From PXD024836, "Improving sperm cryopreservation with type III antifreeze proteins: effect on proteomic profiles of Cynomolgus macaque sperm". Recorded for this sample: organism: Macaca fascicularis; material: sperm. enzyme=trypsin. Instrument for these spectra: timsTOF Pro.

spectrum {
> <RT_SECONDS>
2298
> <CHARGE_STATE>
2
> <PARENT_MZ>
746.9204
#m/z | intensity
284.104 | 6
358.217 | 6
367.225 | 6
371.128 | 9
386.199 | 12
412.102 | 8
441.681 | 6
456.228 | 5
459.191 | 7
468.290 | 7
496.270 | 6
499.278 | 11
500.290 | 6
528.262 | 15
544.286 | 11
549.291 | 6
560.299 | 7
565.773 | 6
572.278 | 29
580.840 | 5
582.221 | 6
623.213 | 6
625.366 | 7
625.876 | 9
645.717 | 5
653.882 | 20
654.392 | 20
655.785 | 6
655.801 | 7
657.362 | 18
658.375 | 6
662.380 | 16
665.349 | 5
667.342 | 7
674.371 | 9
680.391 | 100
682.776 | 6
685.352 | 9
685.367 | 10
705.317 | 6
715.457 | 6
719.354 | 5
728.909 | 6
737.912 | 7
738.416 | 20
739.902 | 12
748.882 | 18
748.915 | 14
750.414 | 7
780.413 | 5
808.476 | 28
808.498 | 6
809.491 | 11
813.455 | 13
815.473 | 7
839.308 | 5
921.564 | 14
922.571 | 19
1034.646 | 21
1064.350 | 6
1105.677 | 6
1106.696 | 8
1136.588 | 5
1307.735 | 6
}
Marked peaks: y6 680.39, y7 +K 808.50, y8 +L 921.56, y9 +L 1034.65, y10 +A 1105.68, y12²⁺ +GS 625.37, y13²⁺ +G 653.88, b5 459.19, b6 +L 572.28, b7 +L 685.37, b8 +K 813.46, b11 +PPE 1136.59, y4-H2O 468.29, y6-H2O 662.38, b7-H2O 667.34, b11-NH3²⁺ 560.30, b13-NH3²⁺ 665.35, a7 657.36, precursor-H2O²⁺ 737.91, precursor-NH3²⁺ 738.42
ID: WGGSALLKPPEPIK - 99%
PTMs: none | Chemical formula: C71H113N17O18 | Matched intensity: 46% | Cleavages seen: 8 of 13